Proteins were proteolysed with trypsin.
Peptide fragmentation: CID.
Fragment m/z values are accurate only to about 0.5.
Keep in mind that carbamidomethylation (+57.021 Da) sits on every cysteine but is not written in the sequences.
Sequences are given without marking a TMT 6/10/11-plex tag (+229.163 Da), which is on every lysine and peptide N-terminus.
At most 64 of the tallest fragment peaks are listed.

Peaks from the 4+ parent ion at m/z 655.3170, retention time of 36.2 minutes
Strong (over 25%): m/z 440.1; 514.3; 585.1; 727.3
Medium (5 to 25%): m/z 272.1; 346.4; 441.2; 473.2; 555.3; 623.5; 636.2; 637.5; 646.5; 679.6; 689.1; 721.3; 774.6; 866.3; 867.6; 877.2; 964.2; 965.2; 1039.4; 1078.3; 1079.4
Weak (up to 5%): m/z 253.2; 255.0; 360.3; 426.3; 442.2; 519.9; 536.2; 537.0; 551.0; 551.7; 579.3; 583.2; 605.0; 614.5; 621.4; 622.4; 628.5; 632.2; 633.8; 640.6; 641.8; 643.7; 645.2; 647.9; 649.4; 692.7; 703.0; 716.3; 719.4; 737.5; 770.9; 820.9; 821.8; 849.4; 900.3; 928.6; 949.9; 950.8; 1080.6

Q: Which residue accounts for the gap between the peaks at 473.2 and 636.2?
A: The peaks are 163.0 apart, matching tyrosine (Y) with residue mass 163.1.

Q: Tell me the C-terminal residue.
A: R (arginine).

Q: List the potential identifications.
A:
- GADYTEPDSPREPPGGAHDPAPR (0.99)

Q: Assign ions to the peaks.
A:
272.1,y2
440.1,y4
441.2,y4 iso1
473.2,b3
514.3,y15+++
536.2,y11++
555.3,y5
585.1,y17+++
636.2,b4
727.3,y14++
770.9,y15++
774.6,b12++
866.3,b6
877.2,y17++ or y9
964.2,b17++
1078.3,b8
1079.4,b8 iso1

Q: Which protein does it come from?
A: Voltage-dependent P/Q-type calcium channel subunit alpha-1A (Cacna1a, P97445, Mus musculus), residues 2295 to 2317.

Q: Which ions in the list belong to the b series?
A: b3, b4, b6, b8, b12 and b17.

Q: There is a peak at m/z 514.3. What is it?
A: It is y15+++ at m/z 514.3: the last 15 residues (SPREPPGGAHDPAPR), charge 3+.

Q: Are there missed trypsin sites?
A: 1: after R11.